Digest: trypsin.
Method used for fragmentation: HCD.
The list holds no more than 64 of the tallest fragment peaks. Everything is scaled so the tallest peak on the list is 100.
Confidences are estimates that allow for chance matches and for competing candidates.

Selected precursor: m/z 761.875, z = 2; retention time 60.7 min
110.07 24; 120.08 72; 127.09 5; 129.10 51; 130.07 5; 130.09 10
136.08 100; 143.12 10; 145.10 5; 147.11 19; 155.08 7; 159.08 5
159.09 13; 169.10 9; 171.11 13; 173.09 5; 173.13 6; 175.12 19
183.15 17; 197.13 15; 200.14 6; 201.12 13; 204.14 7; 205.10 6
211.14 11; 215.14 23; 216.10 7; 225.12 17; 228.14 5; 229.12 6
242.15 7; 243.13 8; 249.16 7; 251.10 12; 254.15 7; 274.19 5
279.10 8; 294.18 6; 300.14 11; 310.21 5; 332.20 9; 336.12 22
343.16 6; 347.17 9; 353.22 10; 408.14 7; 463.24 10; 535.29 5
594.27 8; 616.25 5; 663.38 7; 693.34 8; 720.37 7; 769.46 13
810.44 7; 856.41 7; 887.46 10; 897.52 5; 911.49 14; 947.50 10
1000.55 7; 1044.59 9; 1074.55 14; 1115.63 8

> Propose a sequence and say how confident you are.
DGYLYTFSASTLGK - very strong, 99%

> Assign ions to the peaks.
120.08 Imm-F, 129.10 y(1)-H2O, 130.09 y(1)-NH3, 136.08 Imm-Y, 147.11 y(1), 204.14 y(2), 336.12 b(3), 663.38 y(7), 810.44 y(8), 911.49 y(9), 1074.55 y(10)